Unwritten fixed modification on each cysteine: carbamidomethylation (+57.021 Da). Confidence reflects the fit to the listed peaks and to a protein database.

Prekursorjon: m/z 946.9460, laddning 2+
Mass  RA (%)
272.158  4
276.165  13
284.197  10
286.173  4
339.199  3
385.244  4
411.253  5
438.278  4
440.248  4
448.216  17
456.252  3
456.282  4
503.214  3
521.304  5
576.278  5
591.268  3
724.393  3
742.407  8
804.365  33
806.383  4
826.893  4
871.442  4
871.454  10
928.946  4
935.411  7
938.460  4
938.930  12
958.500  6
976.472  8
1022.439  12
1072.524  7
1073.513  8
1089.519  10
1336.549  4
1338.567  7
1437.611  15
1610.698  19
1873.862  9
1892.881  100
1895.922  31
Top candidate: LAVTATGQESMPMGAGDTR
Confidence: secure
Modifications: none | Chemical formula: C76H129N23O29S2 | Theoretical neutral mass: 1891.8768 Da | Intensity explained: 63% | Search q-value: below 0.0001 | Species: Caulobacter vibrioides | Measured neutral mass: 1891.877 Da
Annotated peaks: y2+ = 276.165; y4+ = 448.216; y6+ = 576.278; y8+ = 804.365; y9+ = 935.411; y10+ = 1022.439; y13+ = 1336.549; y14+ = 1437.611; b3+ = 284.197; b4+ = 385.244; b5+ = 456.282; b8+ = 742.407; b9+ = 871.454; b11+ = 1089.519; y10-NH3++ = 503.214; b5-H2O+ = 438.278; b8-H2O+ = 724.393; p+ = 1892.881; internal AVT = 272.158

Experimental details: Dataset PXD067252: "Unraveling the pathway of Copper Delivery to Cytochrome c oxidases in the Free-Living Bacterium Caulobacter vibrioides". Organism: Caulobacter vibrioides NA1000. For digestion, trypsin was used. The data come from timsTOF Pro.